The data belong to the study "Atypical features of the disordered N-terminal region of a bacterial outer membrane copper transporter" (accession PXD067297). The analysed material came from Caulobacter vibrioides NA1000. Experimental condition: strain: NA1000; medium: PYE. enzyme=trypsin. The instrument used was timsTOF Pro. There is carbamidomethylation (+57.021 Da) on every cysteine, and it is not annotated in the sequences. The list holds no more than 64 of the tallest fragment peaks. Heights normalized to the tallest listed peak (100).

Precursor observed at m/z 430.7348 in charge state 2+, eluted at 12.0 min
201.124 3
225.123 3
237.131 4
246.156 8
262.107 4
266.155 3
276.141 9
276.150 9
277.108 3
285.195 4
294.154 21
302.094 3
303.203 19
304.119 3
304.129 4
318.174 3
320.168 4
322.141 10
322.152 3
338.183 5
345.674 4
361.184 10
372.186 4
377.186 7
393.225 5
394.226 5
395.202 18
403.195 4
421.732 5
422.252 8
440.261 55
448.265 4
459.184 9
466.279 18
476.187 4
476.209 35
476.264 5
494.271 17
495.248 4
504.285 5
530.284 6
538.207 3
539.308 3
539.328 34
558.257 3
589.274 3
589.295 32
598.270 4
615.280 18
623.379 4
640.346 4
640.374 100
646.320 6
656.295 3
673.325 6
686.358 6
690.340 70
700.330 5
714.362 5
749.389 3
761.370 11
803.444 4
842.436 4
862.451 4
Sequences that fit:
* GYTVHGVK (0.99)
Formula: C39H61N11O11
Calculated mass: 859.4552 Da
Backbone bonds with an ion: 7 of 7
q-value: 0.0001
Organism: Caulobacter vibrioides
Precursor neutral mass: 859.455 Da
Order not shown by the fragments: none
Labelled peaks:
201.124 3 unassigned
225.123 3 unassigned
237.131 4 unassigned
246.156 8 unassigned
262.107 4 unassigned
266.155 3 unassigned
276.141 9 unassigned
276.150 9 unassigned
277.108 3 unassigned
285.195 4 y3-H2O
294.154 21 internal VHG
302.094 3 unassigned
303.203 19 y3
304.119 3 unassigned
304.129 4 b3-H2O
318.174 3 unassigned
320.168 4 unassigned
322.141 10 b3
322.152 3 unassigned
338.183 5 internal TVH
345.674 4 unassigned
361.184 10 unassigned
372.186 4 unassigned
377.186 7 unassigned
393.225 5 y7-H2O++
394.226 5 unassigned
395.202 18 internal TVHG
403.195 4 b4-H2O
421.732 5 precursor-H2O++
422.252 8 y4-H2O
440.261 55 y4
448.265 4 unassigned
459.184 9 unassigned
466.279 18 unassigned
476.187 4 unassigned
476.209 35 unassigned
476.264 5 unassigned
494.271 17 unassigned
495.248 4 unassigned
504.285 5 unassigned
530.284 6 unassigned
538.207 3 unassigned
539.308 3 unassigned
539.328 34 y5
558.257 3 b5
589.274 3 unassigned
589.295 32 unassigned
598.270 4 unassigned
615.280 18 b6
623.379 4 unassigned
640.346 4 unassigned
640.374 100 y6
646.320 6 unassigned
656.295 3 unassigned
673.325 6 unassigned
686.358 6 a7
690.340 70 unassigned
700.330 5 unassigned
714.362 5 b7
749.389 3 unassigned
761.370 11 unassigned
803.444 4 y7
842.436 4 unassigned
862.451 4 unassigned
Another precursor seems to contribute: TATLDDAR, charge 2, m/z 431.72; its peaks: 246.156 = y2, 361.184 = y3, 476.209 = y4, 589.295 = y5, 690.340 = y6